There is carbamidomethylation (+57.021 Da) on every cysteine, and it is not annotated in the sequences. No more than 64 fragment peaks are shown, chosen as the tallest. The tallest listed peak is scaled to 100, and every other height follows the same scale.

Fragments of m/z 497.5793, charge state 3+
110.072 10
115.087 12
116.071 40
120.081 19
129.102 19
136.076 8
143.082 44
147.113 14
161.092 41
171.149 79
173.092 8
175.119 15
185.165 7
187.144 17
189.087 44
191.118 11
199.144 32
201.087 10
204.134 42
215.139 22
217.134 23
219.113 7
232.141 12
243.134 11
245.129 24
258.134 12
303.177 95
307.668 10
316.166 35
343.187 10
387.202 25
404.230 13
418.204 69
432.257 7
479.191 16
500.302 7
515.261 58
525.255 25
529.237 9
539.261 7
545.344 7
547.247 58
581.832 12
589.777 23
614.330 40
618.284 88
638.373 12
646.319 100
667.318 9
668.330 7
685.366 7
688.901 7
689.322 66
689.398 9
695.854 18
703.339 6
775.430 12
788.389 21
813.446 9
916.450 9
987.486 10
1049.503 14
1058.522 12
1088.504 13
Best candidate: STPFAAQVAAEN[Deamidated]AGR, 99%
Modifications: deamidation on N12 | Calculated monoisotopic mass: 1489.7161 Da | Bond coverage: 12 of 14 | Protein: Small ribosomal subunit protein uS11 (rpsK, Q0K643) | Organism: Cupriavidus necator
Peak annotations: immonium F = 120.081, a2 = 161.092, y1 = 175.119, b2 = 189.087, y2 = 232.141, y3 = 303.177, int. PFA = 316.166, int. PFAA = 387.202, y4 = 418.204, int. PFAAQ = 515.261, y5-18 = 529.237, y5 = 547.247, int. PFAAQV = 614.330, y6 = 618.284, y7 = 689.322, b7 = 703.339, y8 = 788.389, y9 = 916.450, y10 = 987.486, y11 = 1058.522

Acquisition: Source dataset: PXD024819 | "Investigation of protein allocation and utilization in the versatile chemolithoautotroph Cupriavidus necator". The sample was prepared from Cupriavidus necator H16. Sample details: strain: H16 (DSM 428); genome: GCA_000009285.2; material: whole cells; setting: chemostat steady state; medium: minimal medium, ammonium limitation (fructose carbon source); dilution rate: 0.20 per hour. Cleavage enzyme: trypsin. MS/MS on Q Exactive HF, fragmentation by HCD.